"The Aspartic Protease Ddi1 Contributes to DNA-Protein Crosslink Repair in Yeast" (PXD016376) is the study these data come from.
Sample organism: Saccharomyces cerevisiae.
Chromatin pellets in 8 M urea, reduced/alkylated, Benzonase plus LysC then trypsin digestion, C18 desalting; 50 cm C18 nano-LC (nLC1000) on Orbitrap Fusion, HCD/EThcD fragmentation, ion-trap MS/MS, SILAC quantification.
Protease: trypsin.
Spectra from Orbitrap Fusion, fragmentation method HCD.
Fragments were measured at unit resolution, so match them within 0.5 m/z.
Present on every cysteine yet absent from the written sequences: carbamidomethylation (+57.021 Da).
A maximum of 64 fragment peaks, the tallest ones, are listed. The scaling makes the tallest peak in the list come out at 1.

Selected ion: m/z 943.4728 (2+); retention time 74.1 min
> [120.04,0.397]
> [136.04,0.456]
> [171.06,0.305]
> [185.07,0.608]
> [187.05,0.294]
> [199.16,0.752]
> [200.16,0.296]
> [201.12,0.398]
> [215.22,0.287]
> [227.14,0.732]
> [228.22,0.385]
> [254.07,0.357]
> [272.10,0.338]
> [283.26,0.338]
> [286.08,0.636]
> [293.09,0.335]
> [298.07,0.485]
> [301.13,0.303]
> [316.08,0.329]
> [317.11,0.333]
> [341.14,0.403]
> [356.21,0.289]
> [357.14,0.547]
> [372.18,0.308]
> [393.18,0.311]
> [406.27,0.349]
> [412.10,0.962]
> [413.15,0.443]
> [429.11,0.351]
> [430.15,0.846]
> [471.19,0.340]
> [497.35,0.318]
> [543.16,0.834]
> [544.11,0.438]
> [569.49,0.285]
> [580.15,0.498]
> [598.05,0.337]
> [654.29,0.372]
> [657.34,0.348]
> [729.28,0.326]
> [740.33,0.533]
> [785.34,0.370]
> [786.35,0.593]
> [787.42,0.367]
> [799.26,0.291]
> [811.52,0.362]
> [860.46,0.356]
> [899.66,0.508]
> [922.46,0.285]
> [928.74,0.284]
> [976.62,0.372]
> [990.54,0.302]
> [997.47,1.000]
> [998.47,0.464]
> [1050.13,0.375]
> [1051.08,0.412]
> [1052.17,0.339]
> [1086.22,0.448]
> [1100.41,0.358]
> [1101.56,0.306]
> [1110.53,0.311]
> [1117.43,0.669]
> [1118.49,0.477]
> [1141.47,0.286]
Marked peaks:
y1 +R[Label:13C(6)15N(4)] 185.07
y2 +T 286.08
y3 +A 357.14
y8 860.46
y10 +QE 1117.43
b2 +EW 316.08
b3 +N 430.15
b2-H2O 298.07
b3-H2O 412.10
b4 or y5 543.16
y10 iso1 1118.49
Proposed sequence: EWNILIQEAMDSVATR[Label:13C(6)15N(4)] [confident]
Formula: C75[13C]6H130N18[15N]4O27S
Calculated mass: 1884.9279 Da
Error: +1.7 ppm
Explained intensity: 25%
Cleavages seen: 7 of 15
From protein: Phosphatidylethanolamine N-methyltransferase (CHO2, P05374)
Location: 635-650
Observed mass: 1884.931 Da